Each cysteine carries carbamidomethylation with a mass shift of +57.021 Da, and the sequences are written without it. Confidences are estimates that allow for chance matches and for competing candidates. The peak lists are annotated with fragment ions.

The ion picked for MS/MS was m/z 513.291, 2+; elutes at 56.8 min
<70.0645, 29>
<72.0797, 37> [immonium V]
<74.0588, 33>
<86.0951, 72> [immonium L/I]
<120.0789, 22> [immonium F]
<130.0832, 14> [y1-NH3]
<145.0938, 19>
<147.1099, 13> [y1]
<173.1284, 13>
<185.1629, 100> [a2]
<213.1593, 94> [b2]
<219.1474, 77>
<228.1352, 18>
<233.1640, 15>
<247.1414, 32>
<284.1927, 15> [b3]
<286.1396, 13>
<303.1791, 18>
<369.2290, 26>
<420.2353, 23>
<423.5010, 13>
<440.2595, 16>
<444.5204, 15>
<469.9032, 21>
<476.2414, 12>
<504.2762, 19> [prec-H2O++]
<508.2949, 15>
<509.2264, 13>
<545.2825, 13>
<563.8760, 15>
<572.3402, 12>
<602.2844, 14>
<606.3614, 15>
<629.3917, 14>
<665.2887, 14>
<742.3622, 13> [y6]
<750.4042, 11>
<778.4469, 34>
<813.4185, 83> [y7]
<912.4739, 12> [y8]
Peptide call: IVAYDFGIK, 0.95
Mods: none | Theoretical neutral mass: 1024.5593 Da | Matched intensity: 47% | Neutral mass: 1024.567 Da

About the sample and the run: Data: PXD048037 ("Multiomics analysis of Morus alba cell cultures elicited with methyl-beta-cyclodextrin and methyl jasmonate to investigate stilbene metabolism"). Sample source (organism): Morus alba. Recorded for this sample: material: suspension culture cells; extract: total protein, phenol extraction, tryptic digest; time: 72 h. For digestion, trypsin was used. Acquisition: CID on 6550 iFunnel Q-TOF LC/MS.